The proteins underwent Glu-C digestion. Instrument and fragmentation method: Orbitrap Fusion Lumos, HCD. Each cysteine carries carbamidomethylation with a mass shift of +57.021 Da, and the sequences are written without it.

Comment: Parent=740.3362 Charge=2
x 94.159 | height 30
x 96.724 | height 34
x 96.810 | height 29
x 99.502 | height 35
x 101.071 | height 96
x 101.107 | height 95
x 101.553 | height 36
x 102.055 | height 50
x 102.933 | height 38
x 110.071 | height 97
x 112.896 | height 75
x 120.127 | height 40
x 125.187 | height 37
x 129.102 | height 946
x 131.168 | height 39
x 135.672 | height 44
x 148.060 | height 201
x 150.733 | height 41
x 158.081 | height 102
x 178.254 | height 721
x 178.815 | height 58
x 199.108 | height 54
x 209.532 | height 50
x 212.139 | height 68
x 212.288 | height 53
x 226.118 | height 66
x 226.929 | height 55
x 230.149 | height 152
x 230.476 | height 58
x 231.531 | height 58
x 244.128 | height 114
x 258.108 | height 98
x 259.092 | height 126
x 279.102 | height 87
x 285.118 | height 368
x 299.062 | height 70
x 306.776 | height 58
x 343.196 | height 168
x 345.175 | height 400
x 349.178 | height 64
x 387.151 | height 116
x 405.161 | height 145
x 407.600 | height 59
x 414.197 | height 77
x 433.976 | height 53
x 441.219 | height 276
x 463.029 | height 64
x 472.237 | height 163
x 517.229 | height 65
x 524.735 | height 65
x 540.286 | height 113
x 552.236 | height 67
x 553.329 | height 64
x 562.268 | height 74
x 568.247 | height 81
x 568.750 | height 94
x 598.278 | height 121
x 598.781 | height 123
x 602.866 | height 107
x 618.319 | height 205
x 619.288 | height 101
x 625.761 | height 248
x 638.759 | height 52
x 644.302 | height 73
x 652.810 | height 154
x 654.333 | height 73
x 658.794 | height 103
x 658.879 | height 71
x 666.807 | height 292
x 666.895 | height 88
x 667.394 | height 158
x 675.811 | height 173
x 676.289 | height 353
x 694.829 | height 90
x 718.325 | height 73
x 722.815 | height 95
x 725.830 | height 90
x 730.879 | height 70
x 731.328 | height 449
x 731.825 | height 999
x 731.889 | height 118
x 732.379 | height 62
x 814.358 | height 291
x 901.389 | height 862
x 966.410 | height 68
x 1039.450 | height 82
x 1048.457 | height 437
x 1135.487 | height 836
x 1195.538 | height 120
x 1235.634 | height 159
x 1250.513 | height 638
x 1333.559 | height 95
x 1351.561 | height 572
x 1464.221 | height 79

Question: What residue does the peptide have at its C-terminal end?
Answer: Glutamate (E)

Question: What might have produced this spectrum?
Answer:
1) KTDSFSCNVRHE (near certain, 99%)

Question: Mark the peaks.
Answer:
- parent-NH3²⁺, 731.825
- y(7), 901.389
- y(9), 1135.487
- y(10), 1250.513
- y(11), 1351.561
- parent-H2O²⁺, 731.328
- y(8), 1048.457
- b(3), 345.175
- y(2), 285.118
- y(11)²⁺, 676.289
- b(11)²⁺, 666.807
- y(6), 814.358
- y(3), 441.219
- y(10)²⁺, 625.761
- y(1), 148.060
- b(2), 230.149
- b(7)-NH3²⁺, 405.161
- b(10)²⁺ 13C, 598.781
- b(10)²⁺, 598.278
- b(10), 1195.538
- y(4), 540.286
- imm. H, 110.071
- a(1), 101.107
- y(11)-H2O, 1333.559
- y(9)²⁺ 13C, 568.750
- b(9), 1039.450
- y(9)²⁺, 568.247
- b(4)-H2O, 414.197
- y(5), 654.333
- b(2)-H2O, 212.139
- y(8)²⁺, 524.735
- imm. E, 102.055

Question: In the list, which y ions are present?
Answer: y1, y2, y3, y4, y5, y6, y7, y8, y9, y10 and y11.

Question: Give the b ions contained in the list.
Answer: b2, b3, b9, b10 and b11.